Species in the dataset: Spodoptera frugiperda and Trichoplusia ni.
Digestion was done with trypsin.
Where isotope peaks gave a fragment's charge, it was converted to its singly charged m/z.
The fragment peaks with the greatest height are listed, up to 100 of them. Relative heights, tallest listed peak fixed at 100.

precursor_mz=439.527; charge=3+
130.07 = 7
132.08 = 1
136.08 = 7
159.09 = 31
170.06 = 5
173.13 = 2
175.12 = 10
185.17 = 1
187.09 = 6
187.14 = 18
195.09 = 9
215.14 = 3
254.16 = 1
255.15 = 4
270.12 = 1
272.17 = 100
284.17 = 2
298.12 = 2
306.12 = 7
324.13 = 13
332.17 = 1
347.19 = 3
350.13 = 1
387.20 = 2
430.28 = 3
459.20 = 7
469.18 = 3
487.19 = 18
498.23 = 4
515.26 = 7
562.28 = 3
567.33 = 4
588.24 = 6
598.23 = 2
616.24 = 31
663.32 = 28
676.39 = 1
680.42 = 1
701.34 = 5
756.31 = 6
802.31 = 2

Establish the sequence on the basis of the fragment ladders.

The precursor at m/z 439.527 with charge 3+ has a neutral mass of 1315.559 Da.

The y series is read from the C-terminus and starts from water plus a proton (19.018):
y1 175.12: +156.10 = R
y2 272.17: +97.05 = P
y3 387.20: +115.03 = D
y4 515.26: +128.06 = Q
y5 701.34: +186.08 = W
Spacing between the final y ion and MH+: 615.23 = residues not identified by this step

The b series is read from the N-terminus and starts from a proton (1.007):
b2 195.09: +194.08 = a gap, perhaps G + H
b3 324.13: +129.04 = E
b4 487.19: +163.06 = Y
b5 616.24: +129.05 = E
b6 802.31: +186.07 = W

These singly charged ions give only part of the sequence: (194.08 Da)EYEWQDPR.

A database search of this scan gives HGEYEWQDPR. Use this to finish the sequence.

194.08 Da is HG, whose residues add up to 194.080.
Total: 1315.558 Da calculated, 1315.559 Da from the precursor.

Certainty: 99%
Annotated peaks: 175.12 y1 +R; 272.17 y2 +P; 387.20 y3 +D; 515.26 y4 +Q; 701.34 y5 +W; 195.09 b2 +HG; 324.13 b3 +E; 487.19 b4 +Y; 616.24 b5 +E; 802.31 b6 +W; 254.16 y2-H2O; 255.15 y2-NH3; 498.23 y4-NH3; 306.12 b3-H2O; 469.18 b4-H2O; 598.23 b5-H2O; 459.20 a4; 588.24 a5; 350.13 GEY internal; 136.08 immonium Y; 159.09 immonium W